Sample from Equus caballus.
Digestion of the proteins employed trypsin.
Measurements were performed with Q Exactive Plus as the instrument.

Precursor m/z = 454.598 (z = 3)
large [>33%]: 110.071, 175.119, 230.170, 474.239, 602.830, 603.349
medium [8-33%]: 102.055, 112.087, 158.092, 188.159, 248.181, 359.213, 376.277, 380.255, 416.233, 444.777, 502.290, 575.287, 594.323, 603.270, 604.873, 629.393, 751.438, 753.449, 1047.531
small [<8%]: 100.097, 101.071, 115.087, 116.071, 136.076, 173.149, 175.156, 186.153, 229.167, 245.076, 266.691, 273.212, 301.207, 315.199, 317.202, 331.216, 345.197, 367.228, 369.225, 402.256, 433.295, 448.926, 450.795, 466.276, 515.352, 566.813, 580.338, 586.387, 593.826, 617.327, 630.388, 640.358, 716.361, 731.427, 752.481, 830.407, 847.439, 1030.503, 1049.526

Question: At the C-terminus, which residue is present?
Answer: That is arginine (R).

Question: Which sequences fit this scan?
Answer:
* (+229.16)-EDEINK(+229.16)R 99%

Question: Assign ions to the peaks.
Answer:
- 102.055: imm(E)
- 112.087: imm(R-NH3)
- 158.092: y1-NH3
- 175.119: y1
- 230.170: tag ion
- 266.691: y2^2
- 315.199: y3-NH3^2
- 331.216: a1
- 359.213: b1
- 380.255: y4^2
- 444.777: y5^2
- 448.926: parent-NH3^3
- 474.239: b2
- 502.290: y6^2
- 515.352: y2-NH3
- 575.287: a3
- 629.393: y3-NH3
- 716.361: b4
- 830.407: b5

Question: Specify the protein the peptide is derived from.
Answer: Keratin, type II cytoskeletal 5 (KRT5, P13647, Homo sapiens), residues 259 to 265 (not unique: other genes encoding it, 6).

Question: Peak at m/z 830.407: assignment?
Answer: It is b5 at m/z 830.407: the first 5 residues (EDEIN), charge 1+.